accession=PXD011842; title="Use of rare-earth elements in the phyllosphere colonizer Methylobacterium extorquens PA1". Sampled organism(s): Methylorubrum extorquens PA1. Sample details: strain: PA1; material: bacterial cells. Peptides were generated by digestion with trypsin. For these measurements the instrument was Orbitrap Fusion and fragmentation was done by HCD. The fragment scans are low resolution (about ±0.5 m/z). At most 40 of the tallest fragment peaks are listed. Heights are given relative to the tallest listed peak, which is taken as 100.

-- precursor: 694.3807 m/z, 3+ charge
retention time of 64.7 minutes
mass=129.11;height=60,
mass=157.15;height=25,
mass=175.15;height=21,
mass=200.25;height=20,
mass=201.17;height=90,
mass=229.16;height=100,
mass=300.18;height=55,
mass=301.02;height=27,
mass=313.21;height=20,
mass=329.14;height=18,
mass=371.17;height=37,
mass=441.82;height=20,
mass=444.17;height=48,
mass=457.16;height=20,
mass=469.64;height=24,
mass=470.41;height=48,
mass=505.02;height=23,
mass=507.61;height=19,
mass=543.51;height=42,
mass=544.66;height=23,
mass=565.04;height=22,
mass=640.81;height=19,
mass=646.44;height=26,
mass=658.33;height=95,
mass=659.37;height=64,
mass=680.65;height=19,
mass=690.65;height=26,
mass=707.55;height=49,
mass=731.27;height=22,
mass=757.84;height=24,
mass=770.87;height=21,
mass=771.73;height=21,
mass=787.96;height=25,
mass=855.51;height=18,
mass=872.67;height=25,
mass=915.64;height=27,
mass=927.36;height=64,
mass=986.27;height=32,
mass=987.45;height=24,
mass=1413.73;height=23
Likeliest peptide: DLAAVAKPTEVNDVDVAVVR - confident, 99%
Chemical formula: C90H153N25O31
Calculated mass: 2080.1164 Da
Error: +1.8 ppm
Bond coverage: 9 of 19
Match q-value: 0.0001
Residues the ladder does not order: D1-L2, K7-V11, D13-V16, A17-V19
Ions assigned: 157.15 y1-H2O, 175.15 y1, 201.17 a2, 229.16 b2, 300.18 b3, 371.17 b4, 444.17 y4, 470.41 b5, 543.51 y5 or y10++, 658.33 y6 or y12++, 770.87 y14++, 872.67 y8, 927.36 y18++, 986.27 y9, 987.45 y9 isotope